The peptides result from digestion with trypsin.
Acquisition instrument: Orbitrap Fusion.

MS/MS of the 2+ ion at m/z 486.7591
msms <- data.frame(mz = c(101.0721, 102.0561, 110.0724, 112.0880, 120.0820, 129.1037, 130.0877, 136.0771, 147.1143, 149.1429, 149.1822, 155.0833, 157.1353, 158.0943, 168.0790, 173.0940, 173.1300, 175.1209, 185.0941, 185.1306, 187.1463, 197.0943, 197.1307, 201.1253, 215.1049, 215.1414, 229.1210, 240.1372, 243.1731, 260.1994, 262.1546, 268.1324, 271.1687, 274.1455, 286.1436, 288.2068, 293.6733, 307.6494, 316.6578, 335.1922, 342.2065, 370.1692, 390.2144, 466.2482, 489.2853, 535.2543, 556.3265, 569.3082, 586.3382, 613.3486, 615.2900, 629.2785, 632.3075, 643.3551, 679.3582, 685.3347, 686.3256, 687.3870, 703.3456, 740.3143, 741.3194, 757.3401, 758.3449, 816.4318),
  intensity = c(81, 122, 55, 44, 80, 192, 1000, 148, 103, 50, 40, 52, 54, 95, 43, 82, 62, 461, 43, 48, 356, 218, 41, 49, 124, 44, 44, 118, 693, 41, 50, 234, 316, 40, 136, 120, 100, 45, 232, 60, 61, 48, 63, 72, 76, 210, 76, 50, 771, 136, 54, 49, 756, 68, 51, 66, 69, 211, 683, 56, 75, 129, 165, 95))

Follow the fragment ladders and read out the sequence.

Precursor: m/z 486.7591; charge: 2+; neutral mass: 971.504 Da.

y series | from C-terminus | start H2O + H+ (19.018):
y1 175.1209: +156.1031 = R
y2 262.1546: +87.0337 = S
y3 390.2144: +128.0598 = Q
y4 489.2853: +99.0709 = V
y5 586.3382: +97.0529 = P
y6 687.3870: +101.0488 = T
Subtract the last y ion from the whole peptide (MH+): 285.12 = a gap that could be E + R

b ladder as read from the N-terminus, with a proton (1.007) as the base:
b2 215.1049: +214.0976 = a gap that could be D + V
b3 286.1436: +71.0387 = A

So far the sequence reads [gap 214.0976]ATPVQSR, with masses in place of the unread parts.

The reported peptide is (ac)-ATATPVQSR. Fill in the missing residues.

214.0976 = (ac)-AT (calculated 214.095)
The peptide's calculated mass is 971.504 Da.

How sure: 0.99
Fragment matches: [(586.34, "y5"), (175.12, "y1"), (268.13, "b3-H2O"), (197.09, "b2-H2O"), (687.39, "y6"), (286.14, "b3"), (215.10, "b2"), (293.67, "y5²⁺"), (158.09, "y1-NH3"), (101.07, "Imm-Q"), (489.29, "y4"), (390.21, "y3"), (335.19, "y6-H2O²⁺"), (569.31, "y5-NH3"), (262.15, "y2"), (112.09, "Imm-R-NH3"), (274.15, "int TAT")]